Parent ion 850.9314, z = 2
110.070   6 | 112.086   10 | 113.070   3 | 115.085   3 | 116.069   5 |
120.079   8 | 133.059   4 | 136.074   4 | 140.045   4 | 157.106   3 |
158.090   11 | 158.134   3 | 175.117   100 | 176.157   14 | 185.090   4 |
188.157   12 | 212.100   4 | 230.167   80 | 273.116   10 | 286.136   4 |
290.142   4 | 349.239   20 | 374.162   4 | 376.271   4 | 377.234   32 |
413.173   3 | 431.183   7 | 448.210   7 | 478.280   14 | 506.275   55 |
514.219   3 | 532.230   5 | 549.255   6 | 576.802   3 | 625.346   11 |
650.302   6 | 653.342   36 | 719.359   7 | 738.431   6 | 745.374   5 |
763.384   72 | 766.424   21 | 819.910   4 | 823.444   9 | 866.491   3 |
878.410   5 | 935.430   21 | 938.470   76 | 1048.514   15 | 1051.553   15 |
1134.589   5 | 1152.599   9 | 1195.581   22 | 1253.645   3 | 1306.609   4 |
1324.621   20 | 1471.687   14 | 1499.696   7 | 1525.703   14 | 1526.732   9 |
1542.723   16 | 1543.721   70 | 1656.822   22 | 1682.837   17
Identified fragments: {"175.117": "y1", "230.167": "tag ion", "938.470": "b6", "763.384": "y7", "506.275": "b2", "653.342": "b3", "377.234": "b1", "1195.581": "y11", "766.424": "b4", "935.430": "y9", "349.239": "a1", "1324.621": "y12", "1051.553": "b7", "1048.514": "y10", "478.280": "a2", "625.346": "a3", "158.090": "y1-NH3", "112.086": "imm. R-NH3", "273.116": "y2-NH3", "1152.599": "b8", "1526.732": "b12", "823.444": "b5", "120.079": "imm. F", "448.210": "y4", "431.183": "y4-NH3", "650.302": "y6", "549.255": "y5", "738.431": "a4", "878.410": "y8", "745.374": "y7-H2O", "532.230": "y5-NH3", "1134.589": "b8-H2O", "374.162": "y3-NH3", "1306.609": "y12-H2O", "290.142": "y2", "286.136": "internal-LGD", "1253.645": "b9", "157.106": "y1-H2O"}
First choice: [TMT6plex]-FEFLGDLTTGTDR 0.99
Calculated monoisotopic mass: 1699.8620 Da; Bonds covered: 11 of 12; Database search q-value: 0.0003; Source protein: Uncharacterized protein (NEMVEDRAFT_v1g240898, A7RV51); Protein positions: 668-680; Precursor neutral mass: 1699.848 Da

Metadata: Sample origin: Nematostella vectensis. The sample: material: decellularized mesoglea (extracellular matrix). Proteins were digested with trypsin. The peptides were measured on Q Exactive.